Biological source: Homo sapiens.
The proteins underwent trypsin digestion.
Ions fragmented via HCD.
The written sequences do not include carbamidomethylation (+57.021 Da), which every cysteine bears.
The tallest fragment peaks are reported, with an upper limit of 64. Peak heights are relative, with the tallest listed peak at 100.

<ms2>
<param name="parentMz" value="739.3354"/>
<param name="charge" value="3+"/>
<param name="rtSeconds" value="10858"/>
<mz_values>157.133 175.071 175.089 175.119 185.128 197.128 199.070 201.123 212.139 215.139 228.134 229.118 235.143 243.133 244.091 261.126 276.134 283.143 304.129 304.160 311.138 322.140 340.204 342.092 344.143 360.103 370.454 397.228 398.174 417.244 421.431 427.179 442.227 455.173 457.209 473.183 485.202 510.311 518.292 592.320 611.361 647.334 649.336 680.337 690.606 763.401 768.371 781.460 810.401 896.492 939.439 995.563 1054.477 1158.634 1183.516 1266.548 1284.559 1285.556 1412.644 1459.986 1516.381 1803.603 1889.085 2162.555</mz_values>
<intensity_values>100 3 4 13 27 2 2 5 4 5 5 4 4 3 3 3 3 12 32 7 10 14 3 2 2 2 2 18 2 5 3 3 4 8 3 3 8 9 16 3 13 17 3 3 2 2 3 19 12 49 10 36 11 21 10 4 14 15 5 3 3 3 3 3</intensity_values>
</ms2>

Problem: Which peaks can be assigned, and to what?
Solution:
  157.133 a2
  175.119 y1
  185.128 b2
  197.128 internal TL-H2O
  201.123 internal DL-CO
  215.139 internal TL
  229.118 internal DL
  243.133 internal IE
  261.126 internal LM(+15.99)
  304.160 y2
  342.092 internal EDD-H2O
  344.143 internal DDL
  360.103 internal EDD
  417.244 y3
  473.183 internal IEDD
  518.292 y4
  647.334 y5
  810.401 y6
  939.439 y7
  1183.516 y9
  1266.548 y10-H2O
  1284.559 y10
  1285.556 y10 isotope
  1412.644 y11

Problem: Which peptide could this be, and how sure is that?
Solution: AIEDDLM(+15.99)KTEDEYETLER
Confidence: 0.99

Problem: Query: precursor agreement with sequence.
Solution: The mass error is +0.2 ppm, as the calculated m/z is 739.3352.

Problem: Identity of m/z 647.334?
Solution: The peak at m/z 647.334 is assigned to y5, which represents the last 5 residues (ETLER), charge 1+.

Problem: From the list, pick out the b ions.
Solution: b2.

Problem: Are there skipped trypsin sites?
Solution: Number missed: 1, directly after K8.